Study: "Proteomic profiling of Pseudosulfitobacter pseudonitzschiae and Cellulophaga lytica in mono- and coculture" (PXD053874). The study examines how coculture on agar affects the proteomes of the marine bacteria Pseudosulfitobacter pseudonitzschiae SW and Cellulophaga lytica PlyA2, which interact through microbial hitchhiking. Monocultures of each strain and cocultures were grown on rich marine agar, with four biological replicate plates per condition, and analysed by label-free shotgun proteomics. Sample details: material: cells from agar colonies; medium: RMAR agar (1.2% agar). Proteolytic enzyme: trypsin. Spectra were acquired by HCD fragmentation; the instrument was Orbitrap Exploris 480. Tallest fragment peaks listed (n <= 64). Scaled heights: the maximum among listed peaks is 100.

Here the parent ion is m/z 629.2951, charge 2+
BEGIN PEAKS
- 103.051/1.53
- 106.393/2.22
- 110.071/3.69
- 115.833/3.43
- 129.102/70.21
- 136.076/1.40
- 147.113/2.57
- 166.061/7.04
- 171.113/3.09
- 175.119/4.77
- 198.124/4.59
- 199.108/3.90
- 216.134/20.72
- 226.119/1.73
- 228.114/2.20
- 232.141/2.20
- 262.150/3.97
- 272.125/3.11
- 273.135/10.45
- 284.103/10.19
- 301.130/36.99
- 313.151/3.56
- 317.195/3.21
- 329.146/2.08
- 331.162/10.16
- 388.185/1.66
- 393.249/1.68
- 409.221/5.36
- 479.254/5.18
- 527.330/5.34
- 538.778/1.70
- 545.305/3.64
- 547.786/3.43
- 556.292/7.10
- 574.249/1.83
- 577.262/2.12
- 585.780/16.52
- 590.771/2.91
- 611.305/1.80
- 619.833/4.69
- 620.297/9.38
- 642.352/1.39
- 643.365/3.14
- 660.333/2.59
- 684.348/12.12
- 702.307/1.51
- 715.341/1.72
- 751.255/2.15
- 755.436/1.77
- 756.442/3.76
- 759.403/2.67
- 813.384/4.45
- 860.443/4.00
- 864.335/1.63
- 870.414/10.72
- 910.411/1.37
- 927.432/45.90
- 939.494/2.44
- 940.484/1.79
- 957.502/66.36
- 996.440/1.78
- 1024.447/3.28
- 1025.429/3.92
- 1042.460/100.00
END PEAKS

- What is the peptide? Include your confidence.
  SKDGGEQFFSR (confidence 0.90)

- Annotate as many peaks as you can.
  - y1, 175.119
- y2, 262.150
- y3, 409.221
- y4, 556.292
- y5, 684.348
- y6, 813.384
- y7, 870.414
- y8, 927.432
- y9, 1042.460
- y10 2+, 585.780
- b2, 216.134
- b3, 331.162
- b4, 388.185
- b6, 574.249
- b7, 702.307
- b9, 996.440
- y8-NH3, 910.411
- y9-H2O, 1024.447
- y9-NH3, 1025.429
- y10-NH3 2+, 577.262
- b2-H2O, 198.124
- b2-NH3, 199.108
- b3-H2O, 313.151
- prec-H2O 2+, 620.297
Probably mixed in: YHPTVDIDAAR/2 at m/z 629.32, with b2 301.130, y3 317.195, y5 545.305, y6 660.333, y7 759.403, y8 860.443, y9 957.502